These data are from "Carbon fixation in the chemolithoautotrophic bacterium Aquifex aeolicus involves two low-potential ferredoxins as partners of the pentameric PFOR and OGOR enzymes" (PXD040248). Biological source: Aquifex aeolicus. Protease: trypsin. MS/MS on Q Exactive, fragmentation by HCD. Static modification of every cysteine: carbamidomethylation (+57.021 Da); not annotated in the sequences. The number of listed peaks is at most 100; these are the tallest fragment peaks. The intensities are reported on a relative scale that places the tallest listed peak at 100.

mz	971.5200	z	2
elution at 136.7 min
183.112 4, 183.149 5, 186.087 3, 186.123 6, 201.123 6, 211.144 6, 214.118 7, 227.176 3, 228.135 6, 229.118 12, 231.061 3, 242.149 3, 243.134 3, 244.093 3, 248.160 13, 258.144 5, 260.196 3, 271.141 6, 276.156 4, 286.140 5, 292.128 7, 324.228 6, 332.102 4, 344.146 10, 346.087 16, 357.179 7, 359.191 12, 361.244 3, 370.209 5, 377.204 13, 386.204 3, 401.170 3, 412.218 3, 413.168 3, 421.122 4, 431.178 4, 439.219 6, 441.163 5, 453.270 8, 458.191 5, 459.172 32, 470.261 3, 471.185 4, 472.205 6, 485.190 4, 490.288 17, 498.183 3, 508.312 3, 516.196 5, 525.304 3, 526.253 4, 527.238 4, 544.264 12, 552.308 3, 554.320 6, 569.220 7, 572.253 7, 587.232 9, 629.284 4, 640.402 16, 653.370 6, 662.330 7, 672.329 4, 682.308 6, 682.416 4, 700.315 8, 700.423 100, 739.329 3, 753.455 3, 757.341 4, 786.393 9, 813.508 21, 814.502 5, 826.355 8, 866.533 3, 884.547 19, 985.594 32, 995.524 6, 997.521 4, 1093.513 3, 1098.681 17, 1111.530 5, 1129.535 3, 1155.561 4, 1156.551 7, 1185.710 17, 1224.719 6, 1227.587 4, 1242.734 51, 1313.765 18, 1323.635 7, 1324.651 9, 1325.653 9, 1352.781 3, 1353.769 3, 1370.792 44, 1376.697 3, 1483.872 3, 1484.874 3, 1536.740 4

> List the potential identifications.
LN(deam)DDLGAGSLTALPIIETK
P(correct): 0.95
Close rivals: none

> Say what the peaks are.
y2 = 248.160, y3 = 377.204, y4 = 490.288, y6 = 700.423, y7 = 813.508, y8 = 884.547, y9 = 985.594, y10 = 1098.681, y11 = 1185.710, y12 = 1242.734, y13 = 1313.765, y14 = 1370.792, y15 = 1483.872, b2 = 229.118, b3 = 344.146, b4 = 459.172, b5 = 572.253, b6 = 629.284, b7 = 700.315, b8 = 757.341, b12 = 1129.535, y3-H2O = 359.191, y6-H2O = 682.416, y8-H2O = 866.533, y12-H2O = 1224.719, y14-H2O = 1352.781, y14-NH3 = 1353.769, b4-H2O = 441.163, b7-H2O = 682.308, b8-H2O = 739.329, b9-H2O = 826.355, b12-H2O = 1111.530, a2 = 201.123, a4 = 431.178, a5 = 544.264, int(LP-CO) = 183.149, int(GAG) = 186.087, int(LP) = 211.144, int(II) = 227.176, int(N(deam)D) = 231.061, int(LGA) = 242.149, int(IE) = 243.134, int(GSL) = 258.144, int(DLG) = 286.140, int(LPI) = 324.228, int(N(deam)DD) = 346.087, int(DLGA) = 357.179, int(DDLG) = 401.170, int(PIIE) = 453.270, int(PIIET) = 554.320, y15 isotope = 1484.874

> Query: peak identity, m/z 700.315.
m/z 700.315 is b7: the first 7 residues (LNDDLGA), charge 1+.

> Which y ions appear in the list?
y2, y3, y4, y6, y7, y8, y9, y10, y11, y12, y13, y14 and y15.

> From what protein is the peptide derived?
ATP synthase subunit alpha (atpA, O66907), residues 305 to 323.